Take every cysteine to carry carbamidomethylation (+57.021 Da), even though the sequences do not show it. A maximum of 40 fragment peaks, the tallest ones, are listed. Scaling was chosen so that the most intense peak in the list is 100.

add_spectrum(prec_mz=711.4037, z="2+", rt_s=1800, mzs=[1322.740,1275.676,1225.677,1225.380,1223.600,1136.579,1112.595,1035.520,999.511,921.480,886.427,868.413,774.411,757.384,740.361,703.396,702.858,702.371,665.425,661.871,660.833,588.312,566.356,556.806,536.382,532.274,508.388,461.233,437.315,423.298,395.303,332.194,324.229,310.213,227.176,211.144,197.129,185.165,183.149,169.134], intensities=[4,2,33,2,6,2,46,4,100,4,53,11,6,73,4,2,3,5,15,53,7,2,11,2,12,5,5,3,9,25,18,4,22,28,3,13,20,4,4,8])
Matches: {"VPLIIEPQAENAK": "99%"}
Formula: C64H108N16O20
Explained intensity: 92%
Protein match: Riboflavin biosynthesis protein RibBA (ribBA, A0A0D8FSS6)
Protein positions: 376-388
Measured neutral mass: 1420.793 Da
Residues the ladder does not order: P7-Q8, N11-K13
Annotation:
169.134: a2
183.149: int. PL-CO
197.129: b2
211.144: int. PL
227.176: int. LI
310.213: b3
324.229: int. PLI
332.194: y3
395.303: a4
423.298: b4
437.315: int. PLII
461.233: y4
508.388: a5
532.274: y5
536.382: b5
556.806: y10^2
566.356: int. PLIIE
661.871: y12^2
665.425: b6
740.361: y7-NH3
757.384: y7
868.413: y8-H2O
886.427: y8
999.511: y9
1112.595: y10
1225.677: y11
1322.740: y12

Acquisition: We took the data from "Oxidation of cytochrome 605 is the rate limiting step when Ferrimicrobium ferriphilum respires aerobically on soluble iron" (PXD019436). Source organism: Ferrimicrobium acidiphilum DSM 19497. Recorded for this sample: strain: DSM 19497; material: cells. Proteins were proteolysed with trypsin. Data were collected with HCD fragmentation on Orbitrap Fusion.